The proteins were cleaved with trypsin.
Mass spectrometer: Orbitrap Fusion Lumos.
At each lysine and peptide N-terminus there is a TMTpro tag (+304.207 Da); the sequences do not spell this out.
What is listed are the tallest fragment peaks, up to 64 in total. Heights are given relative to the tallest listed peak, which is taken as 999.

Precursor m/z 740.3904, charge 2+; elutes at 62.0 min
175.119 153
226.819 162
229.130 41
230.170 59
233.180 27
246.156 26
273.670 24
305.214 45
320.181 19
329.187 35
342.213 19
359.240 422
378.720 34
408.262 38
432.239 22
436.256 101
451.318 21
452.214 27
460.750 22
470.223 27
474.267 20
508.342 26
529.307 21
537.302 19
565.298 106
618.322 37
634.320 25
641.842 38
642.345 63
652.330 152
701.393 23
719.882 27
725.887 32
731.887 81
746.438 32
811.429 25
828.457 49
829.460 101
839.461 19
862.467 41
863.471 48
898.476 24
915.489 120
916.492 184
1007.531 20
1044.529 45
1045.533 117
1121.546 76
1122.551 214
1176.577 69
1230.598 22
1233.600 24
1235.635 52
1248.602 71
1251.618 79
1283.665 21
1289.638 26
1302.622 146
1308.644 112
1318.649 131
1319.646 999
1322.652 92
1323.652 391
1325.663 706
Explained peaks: 175.119 -> y1+ +R | 246.156 -> y2+ +A | 359.240 -> y3+ +L | 474.267 -> y4+ +D | 618.322 -> y6+ +GS | 828.457 -> y8+ +PL | 915.489 -> y9+ +S | 1044.529 -> y10+ +E | 436.256 -> b1+ +M | 565.298 -> b2+ +E | 652.330 -> b3+ +S | 862.467 -> b5+ +PL | 1121.546 -> b8+ +GSD | 229.130 -> y2-NH3+ | 342.213 -> y3-NH3+ | 811.429 -> y8-NH3+ | 634.320 -> b3-H2O+ | 408.262 -> a1+ | 537.302 -> a2+ | 731.887 -> precursor-NH3++ | 470.223 -> PLGSD internal | 305.214 -> intact tag
Top candidate: MESPLGSDLAR
How sure: 0.99
Modifications: only the fixed ones | Molecular formula: C56[13C]7H107N15[15N]2O21S | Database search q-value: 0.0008 | Observed mass: 1478.766 Da